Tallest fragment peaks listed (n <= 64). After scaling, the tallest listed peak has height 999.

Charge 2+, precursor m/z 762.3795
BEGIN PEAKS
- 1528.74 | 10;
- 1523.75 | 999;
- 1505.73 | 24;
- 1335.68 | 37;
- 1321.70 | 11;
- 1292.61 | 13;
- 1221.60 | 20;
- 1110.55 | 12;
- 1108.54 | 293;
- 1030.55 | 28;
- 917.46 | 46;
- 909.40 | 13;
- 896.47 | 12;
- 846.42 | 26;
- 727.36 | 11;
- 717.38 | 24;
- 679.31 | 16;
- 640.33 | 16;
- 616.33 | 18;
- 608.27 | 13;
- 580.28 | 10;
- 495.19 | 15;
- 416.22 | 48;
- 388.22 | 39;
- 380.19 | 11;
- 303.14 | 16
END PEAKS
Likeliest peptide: STGGIPDDLEHAVGR
Certainty: 85%
Theoretical neutral mass: 1522.7376 Da
Precursor error: +4.5 ppm
Matched intensity: 83%
Cleavages seen: 5 of 14
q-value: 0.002
Protein's organism: Phytophthora nicotianae
Termini: one end was not made by the enzyme
Residues the ladder does not order: S1-T2, P6-D7, D8-V13, G14-R15
Assignments: 303.14 -> b4, 388.22 -> a5, 416.22 -> b5, 896.47 -> y8, 1108.54 -> y10, 1221.60 -> y11, 1292.61 -> b13, 1335.68 -> y13, 1523.75 -> parent

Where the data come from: Source species: Phytophthora nicotianae. Recorded for this sample: material: zoospore flagella membrane fraction; time: zoospore stage; medium: V8 liquid medium, then 2% water agar for 7 days, zoospores released in water; extract: membrane-enriched (Mem-PER), SDS-PAGE gel band in-gel tryptic digest. The sample was digested using trypsin. Acquisition was done on timsTOF Pro.